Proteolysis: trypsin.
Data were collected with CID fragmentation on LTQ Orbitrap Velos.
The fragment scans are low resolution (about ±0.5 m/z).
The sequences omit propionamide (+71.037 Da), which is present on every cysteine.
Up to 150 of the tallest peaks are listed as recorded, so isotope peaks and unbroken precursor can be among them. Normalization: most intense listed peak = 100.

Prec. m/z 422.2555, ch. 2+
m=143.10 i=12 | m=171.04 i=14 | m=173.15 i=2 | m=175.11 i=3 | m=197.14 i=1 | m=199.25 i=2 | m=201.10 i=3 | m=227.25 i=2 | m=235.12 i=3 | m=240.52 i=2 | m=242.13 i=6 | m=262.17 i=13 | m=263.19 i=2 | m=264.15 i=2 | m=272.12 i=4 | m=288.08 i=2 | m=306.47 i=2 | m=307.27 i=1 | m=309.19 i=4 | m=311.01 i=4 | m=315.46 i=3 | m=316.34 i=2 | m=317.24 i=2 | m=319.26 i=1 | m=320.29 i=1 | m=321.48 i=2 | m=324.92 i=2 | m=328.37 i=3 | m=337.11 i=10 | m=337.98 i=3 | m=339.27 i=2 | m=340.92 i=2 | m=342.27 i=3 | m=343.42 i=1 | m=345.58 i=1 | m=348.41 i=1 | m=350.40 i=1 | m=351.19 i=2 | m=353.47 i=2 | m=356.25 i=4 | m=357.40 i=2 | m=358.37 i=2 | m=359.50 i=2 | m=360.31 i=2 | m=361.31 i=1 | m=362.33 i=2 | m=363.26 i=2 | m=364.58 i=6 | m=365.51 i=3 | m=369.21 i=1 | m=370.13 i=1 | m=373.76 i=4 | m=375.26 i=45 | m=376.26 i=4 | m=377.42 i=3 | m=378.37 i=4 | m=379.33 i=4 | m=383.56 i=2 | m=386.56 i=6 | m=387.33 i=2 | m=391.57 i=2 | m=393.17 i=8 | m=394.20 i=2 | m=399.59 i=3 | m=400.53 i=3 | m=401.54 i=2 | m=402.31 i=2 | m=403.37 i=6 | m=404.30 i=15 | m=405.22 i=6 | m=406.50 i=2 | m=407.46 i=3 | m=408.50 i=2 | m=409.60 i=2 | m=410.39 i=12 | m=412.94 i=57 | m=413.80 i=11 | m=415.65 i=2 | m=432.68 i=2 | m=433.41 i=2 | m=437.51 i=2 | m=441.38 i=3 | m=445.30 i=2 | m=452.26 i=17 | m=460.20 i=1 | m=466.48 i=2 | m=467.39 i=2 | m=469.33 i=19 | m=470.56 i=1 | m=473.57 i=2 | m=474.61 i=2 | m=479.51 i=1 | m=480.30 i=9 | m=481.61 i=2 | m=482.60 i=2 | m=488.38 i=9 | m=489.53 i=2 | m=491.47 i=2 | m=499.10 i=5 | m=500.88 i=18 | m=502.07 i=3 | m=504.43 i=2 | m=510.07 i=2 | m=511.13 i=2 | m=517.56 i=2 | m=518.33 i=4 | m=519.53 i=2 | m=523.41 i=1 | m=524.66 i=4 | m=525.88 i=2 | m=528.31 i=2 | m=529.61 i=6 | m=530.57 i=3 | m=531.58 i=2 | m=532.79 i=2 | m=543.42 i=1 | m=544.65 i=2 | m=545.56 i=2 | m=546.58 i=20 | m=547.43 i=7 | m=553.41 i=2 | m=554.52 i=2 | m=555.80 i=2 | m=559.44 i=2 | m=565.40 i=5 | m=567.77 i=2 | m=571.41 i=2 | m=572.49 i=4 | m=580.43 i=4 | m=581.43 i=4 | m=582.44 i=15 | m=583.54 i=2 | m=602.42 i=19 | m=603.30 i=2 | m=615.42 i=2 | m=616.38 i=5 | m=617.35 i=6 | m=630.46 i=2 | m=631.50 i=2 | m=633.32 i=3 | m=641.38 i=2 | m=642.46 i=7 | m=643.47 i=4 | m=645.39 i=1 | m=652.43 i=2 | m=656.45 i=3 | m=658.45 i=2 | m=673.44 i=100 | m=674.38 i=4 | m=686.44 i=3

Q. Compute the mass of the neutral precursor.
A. (m/z − 1.00728) × 2 = 842.496 Da.

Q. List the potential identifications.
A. AVANIISR
Confidence: 0.99

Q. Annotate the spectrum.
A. 175.11 = y1 | 262.17 = y2 | 375.26 = y3 | 488.38 = y4 | 602.42 = y5 | 673.44 = y6 | 171.04 = b2 | 242.13 = b3 | 356.25 = b4 | 469.33 = b5 | 582.44 = b6 | 452.26 = b5-NH3 | 565.40 = b6-NH3 | 652.43 = b7-NH3 | 143.10 = a2 | 412.94 = precursor-H2O++ | 376.26 = y3 13C | 489.53 = y4 13C | 583.54 = b6 13C | 603.30 = y5 13C | 674.38 = y6 13C

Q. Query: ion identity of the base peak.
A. m/z 673.44 corresponds to y6, i.e. the last 6 residues (ANIISR), charge 1+.

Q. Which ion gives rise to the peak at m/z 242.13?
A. The annotation at m/z 242.13 is b3, which stands for the first 3 residues (AVA), charge 1+.